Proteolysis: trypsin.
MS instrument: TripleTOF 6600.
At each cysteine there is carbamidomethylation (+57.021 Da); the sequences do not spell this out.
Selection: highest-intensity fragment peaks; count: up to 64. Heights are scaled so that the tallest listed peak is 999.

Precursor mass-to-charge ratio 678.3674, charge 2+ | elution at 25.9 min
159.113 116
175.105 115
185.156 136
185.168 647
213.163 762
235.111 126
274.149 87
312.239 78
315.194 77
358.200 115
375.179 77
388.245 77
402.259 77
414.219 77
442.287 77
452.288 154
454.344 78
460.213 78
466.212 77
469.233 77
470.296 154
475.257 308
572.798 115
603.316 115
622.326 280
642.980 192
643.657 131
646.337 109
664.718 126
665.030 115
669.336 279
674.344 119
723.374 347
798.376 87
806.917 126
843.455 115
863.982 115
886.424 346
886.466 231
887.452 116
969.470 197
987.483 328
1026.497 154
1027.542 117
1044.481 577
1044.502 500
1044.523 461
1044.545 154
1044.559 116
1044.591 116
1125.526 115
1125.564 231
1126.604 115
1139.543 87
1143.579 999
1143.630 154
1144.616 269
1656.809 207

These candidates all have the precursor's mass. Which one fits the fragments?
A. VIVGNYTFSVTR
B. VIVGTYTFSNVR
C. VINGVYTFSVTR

B
Matching b and y ions: 4 for A, 9 for B and 2 for C.

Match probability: 99%
Fragment ions:
- 185.168: a2
- 213.163: b2
- 452.288: b5-H2O
- 470.296: b5
- 475.257: y4
- 622.326: y5
- 723.374: y6
- 886.424: y7
- 969.470: y8-H2O
- 987.483: y8
- 1026.497: y9-H2O
- 1044.502: y9
- 1125.564: y10-H2O
- 1143.579: y10